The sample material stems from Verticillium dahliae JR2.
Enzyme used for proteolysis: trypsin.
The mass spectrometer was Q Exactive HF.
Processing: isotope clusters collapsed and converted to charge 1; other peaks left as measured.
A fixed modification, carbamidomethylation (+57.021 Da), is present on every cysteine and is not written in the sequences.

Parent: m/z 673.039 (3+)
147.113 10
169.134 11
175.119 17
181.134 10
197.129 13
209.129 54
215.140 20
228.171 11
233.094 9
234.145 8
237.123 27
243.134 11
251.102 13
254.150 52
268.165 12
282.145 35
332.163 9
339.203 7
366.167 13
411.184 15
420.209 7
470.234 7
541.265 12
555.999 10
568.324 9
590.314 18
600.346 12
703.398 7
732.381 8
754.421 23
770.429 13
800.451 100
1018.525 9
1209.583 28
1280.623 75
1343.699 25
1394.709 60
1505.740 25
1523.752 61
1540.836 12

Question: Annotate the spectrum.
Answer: y1 147.113 | y2 234.145 | y4 420.209 | y6 590.314 | y7 703.398 | y8 800.451 | y14 1343.699 | y16²⁺ 770.429 | b2 251.102 | b10 1018.525 | b2-H2O 233.094 | b3-H2O 332.163 | int(PVA) 268.165 | int(PVAA) 339.203 | int(PVAASD) 541.265

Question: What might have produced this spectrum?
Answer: YSVKPVAASDAKPLGLDASK [almost certain]

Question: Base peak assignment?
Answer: The signal at m/z 800.451 is annotated y8: the last 8 residues (PLGLDASK), charge 1+.

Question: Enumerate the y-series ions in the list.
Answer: y1, y2, y4, y6, y7, y8, y14 and y16.

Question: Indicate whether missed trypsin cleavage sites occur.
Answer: Zero missed sites.